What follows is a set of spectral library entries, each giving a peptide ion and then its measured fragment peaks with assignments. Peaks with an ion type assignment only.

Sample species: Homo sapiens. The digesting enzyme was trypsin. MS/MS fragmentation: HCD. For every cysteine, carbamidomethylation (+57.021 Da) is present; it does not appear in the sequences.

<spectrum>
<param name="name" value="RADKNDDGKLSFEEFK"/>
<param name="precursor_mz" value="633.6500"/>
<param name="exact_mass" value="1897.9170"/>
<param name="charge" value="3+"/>
<mz>120.081 129.102 130.086 147.113 186.124 207.114 235.108 276.170 294.182 343.172 350.673 405.215 408.187 423.221 491.738 492.232 500.745 542.788 548.283 552.272 557.284 591.794 600.302 600.803 627.647 699.338 700.334 738.852 786.365 798.337 803.380 803.882 815.362 872.380 881.435 899.448</mz>
<i>36 100 25 44 12 8 7 6 65 43 8 8 28 11 14 9 81 37 15 9 56 7 10 25 49 12 45 14 83 10 37 44 61 15 9 93</i>
<ann>"immonium F" "y(1)-18" "y(1)-17" "y(1)" "int. GK" "int. SF-28" "int. SF" "y(2)-18" "y(2)" "b(3)" "b(6)(2+)" "y(3)-18" "b(7)(2+)" "y(3)" "b(9)-18(2+)" "b(9)-17(2+)" "b(9)(2+)" "y(9)(2+)" "b(10)-18(2+)" "y(4)" "b(10)(2+)" "b(11)-18(2+)" "y(10)(2+)" "b(11)(2+)" "precursor-18(3+)" "y(5)" "b(6)" "b(13)(2+)" "y(6)" "b(7)-17" "b(14)(2+)" "b(14)(2+) iso1" "b(7)" "b(8)" "y(7)-18" "y(7)"</ann>
</spectrum>
Assignment confidence: confident

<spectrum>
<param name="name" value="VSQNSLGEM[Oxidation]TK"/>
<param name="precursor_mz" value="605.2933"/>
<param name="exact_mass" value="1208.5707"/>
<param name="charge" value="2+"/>
<mz>129.103 159.114 187.108 248.162 297.156 330.141 395.198 429.212 503.241 512.245 517.261 524.239 581.262 630.347 694.349 717.381 781.380 831.424 878.399 895.420 1006.456 1110.516</mz>
<i>16 17 22 8 23 7 18 8 31 10 21 8 100 9 43 20 65 23 10 90 17 23</i>
<ann>"y(1)-18" "a(2)" "b(2)" "y(2)" "b(3)-18" "int. SQN" "y(3)" "b(4)" "y(9)-18(2+)" "y(9)(2+)" "y(5)-64" "y(4)" "y(5)" "y(6)-64" "y(6)" "y(7)-64" "y(7)" "y(8)-64" "y(8)-17" "y(8)" "y(9)-17" "y(10)"</ann>
</spectrum>
Assignment confidence: confident

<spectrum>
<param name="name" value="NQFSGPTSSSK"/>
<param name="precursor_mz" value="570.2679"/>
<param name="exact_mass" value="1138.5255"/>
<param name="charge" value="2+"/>
<mz>120.080 129.103 147.113 215.114 226.082 234.146 243.108 303.658 321.178 323.162 343.161 373.151 390.181 408.211 504.247 606.309 663.328 750.361 897.430</mz>
<i>18 11 11 8 22 8 80 6 12 5 5 8 17 11 16 32 45 100 89</i>
<ann>"immonium F" "y(1)-18" "y(1)" "a(2)" "b(2)-17" "y(2)" "b(2)" "y(6)(2+)" "y(3)" "y(7)-18(2+)" "int. SGPT" "b(3)-17" "b(3)" "y(4)" "y(10)-18(2+)" "y(6)" "y(7)" "y(8)" "y(9)"</ann>
</spectrum>
Assignment confidence: confident